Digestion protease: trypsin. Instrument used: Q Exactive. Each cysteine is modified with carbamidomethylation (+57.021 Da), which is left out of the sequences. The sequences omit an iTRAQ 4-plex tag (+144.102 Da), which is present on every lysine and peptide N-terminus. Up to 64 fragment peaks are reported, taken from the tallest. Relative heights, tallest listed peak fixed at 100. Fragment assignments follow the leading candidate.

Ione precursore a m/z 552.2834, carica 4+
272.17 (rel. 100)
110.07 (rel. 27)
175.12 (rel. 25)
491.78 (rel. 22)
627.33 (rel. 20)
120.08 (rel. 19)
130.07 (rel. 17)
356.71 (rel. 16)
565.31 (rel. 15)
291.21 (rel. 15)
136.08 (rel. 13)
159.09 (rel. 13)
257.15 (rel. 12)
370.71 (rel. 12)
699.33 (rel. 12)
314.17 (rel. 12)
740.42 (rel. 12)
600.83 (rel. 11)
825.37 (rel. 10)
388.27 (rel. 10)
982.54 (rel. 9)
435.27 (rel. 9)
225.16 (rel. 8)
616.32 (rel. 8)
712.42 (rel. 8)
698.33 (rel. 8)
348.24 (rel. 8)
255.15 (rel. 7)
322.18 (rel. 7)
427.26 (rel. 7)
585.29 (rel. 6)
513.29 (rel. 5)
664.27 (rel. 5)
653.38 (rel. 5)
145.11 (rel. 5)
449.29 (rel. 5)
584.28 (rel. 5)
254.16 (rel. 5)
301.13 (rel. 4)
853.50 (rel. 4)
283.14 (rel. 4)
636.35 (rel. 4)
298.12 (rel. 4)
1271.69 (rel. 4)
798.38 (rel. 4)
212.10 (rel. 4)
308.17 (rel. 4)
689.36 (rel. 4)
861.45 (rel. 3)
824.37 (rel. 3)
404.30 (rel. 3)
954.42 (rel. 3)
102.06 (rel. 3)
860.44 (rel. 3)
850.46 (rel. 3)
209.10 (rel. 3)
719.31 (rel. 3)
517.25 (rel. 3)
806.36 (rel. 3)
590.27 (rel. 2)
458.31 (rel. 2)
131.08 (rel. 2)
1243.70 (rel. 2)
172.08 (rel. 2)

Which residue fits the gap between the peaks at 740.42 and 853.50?
With a residue mass of 113.08, leucine or isoleucine (L/I) matches the gap of 113.08.

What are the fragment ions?
175.12 is y1 +R, 272.17 is y2 +P, 798.38 is y6, 513.29 is b3 +RPD, 257.15 is b3++, 627.33 is b4 +N, 314.17 is b4++, 740.42 is b5 +I, 370.71 is b5++, 853.50 is b6 +L, 427.26 is b6++, 982.54 is b7 +E, 491.78 is b7++, 565.31 is b8++ +F, 600.83 is b9++ +A, 1271.69 is b10 +A, 636.35 is b10++, 254.16 is y2-H2O, 255.15 is y2-NH3, 712.42 is a5, 1243.70 is a10, 209.10 is int AH, 301.13 is int HY, 102.06 is immonium E, 110.07 is immonium H, 120.08 is immonium F, 136.08 is immonium Y, 145.11 is cleaved tag

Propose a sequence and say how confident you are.
RPDNILEFAAHYFTDPR [99%]

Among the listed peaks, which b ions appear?
b3, b4, b5, b6, b7, b8, b9 and b10.